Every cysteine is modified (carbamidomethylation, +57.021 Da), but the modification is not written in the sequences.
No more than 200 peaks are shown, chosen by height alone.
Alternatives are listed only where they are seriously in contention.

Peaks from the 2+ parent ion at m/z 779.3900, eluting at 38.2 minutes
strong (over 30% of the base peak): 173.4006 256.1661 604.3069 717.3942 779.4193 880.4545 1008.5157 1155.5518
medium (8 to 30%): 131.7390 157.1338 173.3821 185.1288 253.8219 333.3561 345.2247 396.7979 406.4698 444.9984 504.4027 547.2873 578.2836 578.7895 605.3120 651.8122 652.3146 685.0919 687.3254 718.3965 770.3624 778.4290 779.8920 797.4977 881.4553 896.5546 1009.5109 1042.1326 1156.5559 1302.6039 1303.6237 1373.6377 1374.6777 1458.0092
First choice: ALAFM(+15.99)QYLGSDGLR (confidence 0.99)
Mods: oxidation on M5; Mass error: -0.2 ppm; Matched intensity: 62%; Cleavages seen: 9 of 13; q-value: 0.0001; Protein: glycine dehydrogenase (aminomethyl-transferring) (gcvPB, A0A0D8FXH1); Precursor neutral mass: 1556.765 Da; Order taken from the database: A1-L2, S10-D11, G12-R14
Fragment assignments: y_8 (880.4545), y_6 (604.3069), y_7 (717.3942), y_9 (1008.5157), y_10 (1155.5518), b_3 (256.1661), y_12 (1373.6377), y_11 (1302.6039), y_5 (547.2873), y_6 M+1 (605.3120), a_2 (157.1338), b_2 (185.1288), y_12^2+ (687.3254), y_11^2+ (651.8122), y_10 M+1 (1156.5559), y_9 M+1 (1009.5109), y_10^2+ M+1 (578.7895), y_10^2+ (578.2836), y_11^2+ M+1 (652.3146), y_7 M+1 (718.3965), y_8 M+1 (881.4553), y_3 (345.2247)

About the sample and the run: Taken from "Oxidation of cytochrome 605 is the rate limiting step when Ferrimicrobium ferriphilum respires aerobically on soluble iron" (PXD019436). Species: Ferrimicrobium acidiphilum DSM 19497. Recorded for this sample: run type: fraction series; strain: DSM 19497; material: cells; fraction: basic reverse phase fraction 04. Digestion was done with trypsin. These are HCD spectra acquired on Orbitrap Fusion.